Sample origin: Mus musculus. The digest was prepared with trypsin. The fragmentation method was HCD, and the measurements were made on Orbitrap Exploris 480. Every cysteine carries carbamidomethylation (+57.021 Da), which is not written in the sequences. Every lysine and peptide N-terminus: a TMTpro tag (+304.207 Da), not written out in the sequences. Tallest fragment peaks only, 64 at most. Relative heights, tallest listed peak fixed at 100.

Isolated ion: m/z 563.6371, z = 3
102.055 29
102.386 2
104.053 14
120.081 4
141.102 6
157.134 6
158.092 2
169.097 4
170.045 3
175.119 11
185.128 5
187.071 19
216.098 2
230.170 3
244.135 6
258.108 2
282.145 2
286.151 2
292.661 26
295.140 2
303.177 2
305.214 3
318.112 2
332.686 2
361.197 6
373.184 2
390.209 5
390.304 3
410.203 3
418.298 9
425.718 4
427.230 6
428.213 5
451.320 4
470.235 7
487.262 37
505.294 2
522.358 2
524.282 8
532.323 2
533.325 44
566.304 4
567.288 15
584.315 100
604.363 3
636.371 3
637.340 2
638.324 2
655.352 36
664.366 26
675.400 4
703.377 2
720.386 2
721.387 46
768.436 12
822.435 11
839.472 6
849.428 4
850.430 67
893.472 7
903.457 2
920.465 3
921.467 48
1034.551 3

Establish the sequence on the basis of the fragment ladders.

The precursor ion at m/z 563.6371 carries charge 3+, so its neutral mass is 1687.889 Da.

y ions: C-terminus first, starting mass water plus a proton (19.018):
y1 175.119: +156.101 = R
y2 303.177: +128.058 = Q
y3 390.209: +87.032 = S
y4 487.262: +97.053 = P
y5 584.315: +97.053 = P
y6 655.352: +71.037 = A
y7 768.436: +113.084 = L/I
y8 839.472: +71.036 = A
Difference between MH+ and the last y ion: 849.42 = a gap that this step does not resolve

The b-ion series, read from the N-terminus, with a start of 1.007 (one proton):
b1 418.298: +417.291 = L/I with the terminal +304.21
b2 533.325: +115.027 = D
b3 664.366: +131.041 = M
b4 721.387: +57.021 = G
b5 850.430: +129.043 = E
b6 921.467: +71.037 = A
b7 1034.551: +113.084 = L/I

The matching peptide is LDMGEALAPPSQR; 1687.889 Da is its calculated mass. The masses do not tell L from I, so that choice is not read from the ladders.

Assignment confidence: 99%
Labelled peaks: 175.12 y1 | 303.18 y2 | 390.21 y3 | 487.26 y4 | 244.14 y4(2+) | 584.32 y5 | 292.66 y5(2+) | 655.35 y6 | 768.44 y7 | 839.47 y8 | 418.30 b1 | 533.33 b2 | 664.37 b3 | 721.39 b4 | 850.43 b5 | 921.47 b6 | 1034.55 b7 | 158.09 y1-NH3 | 286.15 y2-NH3 | 373.18 y3-NH3 | 470.24 y4-NH3 | 566.30 y5-H2O | 567.29 y5-NH3 | 637.34 y6-H2O | 638.32 y6-NH3 | 703.38 b4-H2O | 903.46 b6-H2O | 390.30 a1 | 636.37 a3 | 822.44 a5 | 893.47 a6 | 141.10 int AP-CO | 157.13 int AL-CO | 169.10 int AP | 185.13 int AL | 187.07 int GE | 216.10 int SQ | 258.11 int GEA | 282.15 int PPS | 318.11 int MGE | 410.20 int PPSQ | 102.06 imm. E | 104.05 imm. M | 305.21 intact tag